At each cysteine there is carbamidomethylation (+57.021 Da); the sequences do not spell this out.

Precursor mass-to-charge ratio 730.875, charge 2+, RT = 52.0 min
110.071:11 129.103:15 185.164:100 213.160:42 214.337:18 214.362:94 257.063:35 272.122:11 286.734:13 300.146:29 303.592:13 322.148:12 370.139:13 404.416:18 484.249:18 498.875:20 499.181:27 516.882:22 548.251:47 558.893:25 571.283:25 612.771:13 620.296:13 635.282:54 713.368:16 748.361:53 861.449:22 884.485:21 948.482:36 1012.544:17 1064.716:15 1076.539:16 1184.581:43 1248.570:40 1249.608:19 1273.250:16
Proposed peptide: IVGDQSLLSPEM(+15.99)R
Posterior probability: 0.99
Next best: none
PTMs: oxidation on M12; Chemical formula: C61H105N17O22S; Calculated mass: 1459.7341 Da; Intensity explained: 46%; Observed mass: 1459.735 Da
Peak assignments: 185.164 a2, 213.160 b2, 272.122 internal-VGD, 484.249 y4-CH4SO, 548.251 y4, 571.283 y5-CH4SO, 635.282 y5, 748.361 y6, 861.449 y7, 884.485 y8-CH4SO, 948.482 y8, 1012.544 y9-CH4SO, 1076.539 y9

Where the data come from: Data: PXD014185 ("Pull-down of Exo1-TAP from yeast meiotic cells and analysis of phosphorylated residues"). Derived from Saccharomyces cerevisiae. Sample conditions: strain: VBD2070; material: meiotic cells; genotype: ndt80 deletion, Exo1-TAP, inducible CDC5; treatment: CDC5 induction; time: 8 h 15 min in meiosis (1 h 15 min after CDC5 induction); medium: sporulation medium; extract: Exo1-TAP pull-down, excised gel band. Digestion protease: trypsin. How were the spectra acquired? On Q Exactive HF-X, using HCD.